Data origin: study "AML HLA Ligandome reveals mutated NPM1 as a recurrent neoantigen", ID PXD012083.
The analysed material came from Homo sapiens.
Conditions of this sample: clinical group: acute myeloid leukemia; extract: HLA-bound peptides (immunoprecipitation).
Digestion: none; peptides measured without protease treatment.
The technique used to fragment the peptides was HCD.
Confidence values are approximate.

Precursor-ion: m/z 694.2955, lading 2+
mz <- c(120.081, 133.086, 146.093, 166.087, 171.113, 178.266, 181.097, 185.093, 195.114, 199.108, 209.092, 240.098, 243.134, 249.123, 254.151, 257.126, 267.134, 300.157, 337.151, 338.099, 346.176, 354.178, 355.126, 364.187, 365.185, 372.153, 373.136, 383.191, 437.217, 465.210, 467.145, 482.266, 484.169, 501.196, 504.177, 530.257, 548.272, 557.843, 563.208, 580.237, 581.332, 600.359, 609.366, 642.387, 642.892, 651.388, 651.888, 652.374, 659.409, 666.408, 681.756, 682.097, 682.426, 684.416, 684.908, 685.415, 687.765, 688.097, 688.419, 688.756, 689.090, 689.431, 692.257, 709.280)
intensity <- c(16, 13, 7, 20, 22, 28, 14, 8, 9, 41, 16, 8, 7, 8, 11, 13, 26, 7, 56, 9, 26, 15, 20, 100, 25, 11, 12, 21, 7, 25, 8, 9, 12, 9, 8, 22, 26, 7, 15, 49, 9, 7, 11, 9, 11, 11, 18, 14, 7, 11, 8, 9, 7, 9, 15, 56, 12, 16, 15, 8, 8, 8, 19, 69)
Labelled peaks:
- 120.08: Imm-F
- 166.09: y_1+
- 171.11: internal-PT-CO
- 181.10: a_2+
- 185.09: internal-PS
- 199.11: internal-PT
- 209.09: b_2+
- 249.12: y_2-H2O+
- 257.13: internal-QQ
- 267.13: y_2+
- 337.15: b_3+
- 346.18: y_3-H2O+
- 354.18: internal-PQQ
- 355.13: internal-QDE-H2O
- 364.19: y_3+
- 372.15: internal-QQD
- 373.14: internal-QDE
- 383.19: internal-PSPT
- 437.22: a_4+
- 465.21: b_4+
- 501.20: internal-QQDE
- 504.18: internal-QDEM
- 530.26: y_5-H2O+
- 548.27: y_5+
- 563.21: b_5-NH3+
- 580.24: b_5+
- 692.26: b_6-NH3+
- 709.28: b_6+
Candidates:
1. [Gln->pyro-Glu]-QPQQDEMPSPTF	99%
PTMs: cyclisation to pyroglutamate on the N-terminus
Theoretical neutral mass: 1386.5762 Da
Error: +0.2 ppm
Share of listed intensity explained: 62%
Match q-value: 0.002
Species: Homo sapiens
Neutral mass: 1386.576 Da
Stretches of unproven order: Q1-P2, P8-S9